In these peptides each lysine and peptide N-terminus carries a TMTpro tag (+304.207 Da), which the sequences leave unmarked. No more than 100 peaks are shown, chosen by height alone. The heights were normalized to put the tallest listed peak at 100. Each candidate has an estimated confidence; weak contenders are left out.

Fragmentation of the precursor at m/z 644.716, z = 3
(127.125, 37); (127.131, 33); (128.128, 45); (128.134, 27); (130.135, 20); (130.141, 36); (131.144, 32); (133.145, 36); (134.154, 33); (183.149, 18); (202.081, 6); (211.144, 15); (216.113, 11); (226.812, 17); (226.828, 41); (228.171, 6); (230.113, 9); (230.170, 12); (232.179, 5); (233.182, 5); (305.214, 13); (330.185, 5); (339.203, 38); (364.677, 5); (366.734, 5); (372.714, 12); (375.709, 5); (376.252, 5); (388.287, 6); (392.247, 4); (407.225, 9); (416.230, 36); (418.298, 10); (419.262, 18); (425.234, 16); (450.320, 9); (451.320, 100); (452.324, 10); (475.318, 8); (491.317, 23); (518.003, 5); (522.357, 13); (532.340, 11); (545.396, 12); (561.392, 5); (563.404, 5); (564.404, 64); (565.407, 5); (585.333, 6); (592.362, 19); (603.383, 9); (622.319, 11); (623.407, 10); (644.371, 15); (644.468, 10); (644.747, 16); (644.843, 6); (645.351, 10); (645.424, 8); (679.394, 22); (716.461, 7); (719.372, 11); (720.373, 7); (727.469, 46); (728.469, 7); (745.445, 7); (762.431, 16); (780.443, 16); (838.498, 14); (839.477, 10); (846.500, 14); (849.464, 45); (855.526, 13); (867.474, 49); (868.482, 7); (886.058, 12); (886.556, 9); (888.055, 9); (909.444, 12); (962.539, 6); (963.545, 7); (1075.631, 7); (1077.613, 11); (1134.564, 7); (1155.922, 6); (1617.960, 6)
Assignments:
y(1): 451.320
y(2): 564.404
y(3): 727.469
y(4): 855.526
b(1): 392.247
b(2): 491.317
b(3): 592.362
b(4): 679.394
b(5): 780.443
b(6): 867.474
b(8): 1077.613
y(4)-NH3: 838.498
b(5)-H2O: 762.431
b(6)-H2O: 849.464
a(6): 839.477
PL-CO internal: 183.149
PL internal: 211.144
PLQ internal: 339.203
tag ion: 305.214
reporter: 127.125
reporter: 127.131
reporter: 128.128
reporter: 128.134
reporter: 130.135
reporter: 130.141
reporter: 131.144
reporter: 133.145
reporter: 134.154
y(1) iso1: 452.324
y(2) iso1: 565.407
y(3) iso1: 728.469
b(6) iso1: 868.482
Suggested sequence: SVTSTSPLQYLK
P(correct): 99%
Alternatives: n/a
PTMs: only the fixed ones
Elemental formula: C75[13C]14H148N16[15N]4O26
Share of listed intensity explained: 62%
Cleavages seen: 10 of 11
Observed mass: 1931.126 Da

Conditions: Cleaved with trypsin. Mass spectrometer: Orbitrap Fusion Lumos.